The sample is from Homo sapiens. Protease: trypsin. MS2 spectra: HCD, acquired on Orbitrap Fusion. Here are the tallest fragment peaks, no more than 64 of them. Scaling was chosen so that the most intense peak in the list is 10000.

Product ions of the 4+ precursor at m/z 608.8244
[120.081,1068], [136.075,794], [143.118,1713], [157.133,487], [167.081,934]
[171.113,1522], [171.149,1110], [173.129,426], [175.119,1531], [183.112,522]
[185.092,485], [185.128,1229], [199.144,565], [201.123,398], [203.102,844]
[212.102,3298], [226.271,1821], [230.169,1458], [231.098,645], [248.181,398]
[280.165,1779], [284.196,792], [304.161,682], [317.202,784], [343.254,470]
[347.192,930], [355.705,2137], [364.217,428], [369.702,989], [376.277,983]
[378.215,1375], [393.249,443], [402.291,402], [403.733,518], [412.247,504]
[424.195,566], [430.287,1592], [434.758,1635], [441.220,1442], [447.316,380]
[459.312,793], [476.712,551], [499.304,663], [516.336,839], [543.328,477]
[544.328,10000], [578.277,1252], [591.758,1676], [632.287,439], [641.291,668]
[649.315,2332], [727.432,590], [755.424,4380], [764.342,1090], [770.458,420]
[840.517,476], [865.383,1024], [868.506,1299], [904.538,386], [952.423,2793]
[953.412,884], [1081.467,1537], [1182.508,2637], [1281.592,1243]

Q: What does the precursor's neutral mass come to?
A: The expression (m/z − 1.00728) × 4 evaluates to 2431.268 Da.

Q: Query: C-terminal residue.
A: Arginine [R].

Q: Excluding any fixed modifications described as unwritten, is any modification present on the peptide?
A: Yes, namely a TMT 6/10/11-plex tag on the N-terminus.

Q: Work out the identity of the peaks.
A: 544.328 (b3); 755.424 (b5); 212.102 (NP internal); 952.423 (y8); 1182.508 (y10); 649.315 (y5); 143.118 (AV-CO internal); 591.758 (y10++); 430.287 (b2); 1081.467 (y9); 175.119 (y1); 171.113 (AV internal); 230.169 (intact tag); 441.220 (y3); 868.506 (b6); 578.277 (y4); 185.128 (LA internal); 171.149 (VV-CO internal); 764.342 (y6); 865.383 (y7); 203.102 (TE-CO internal); 516.336 (a3); 284.196 (LAV internal); 317.202 (b1); 304.161 (y2); 641.291 (y11++); 231.098 (TE internal); 727.432 (a5); 424.195 (y3-NH3); 199.144 (VV internal); 476.712 (y8++); 183.112 (VT-H2O internal); 157.133 (LA-CO internal); 840.517 (a6); 632.287 (y5-NH3); 173.129 (VT-CO internal); 402.291 (a2); 201.123 (VT internal)

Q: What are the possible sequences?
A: (tmt)-SLNPNLLAVVTESTDAHHER (prob. 99%)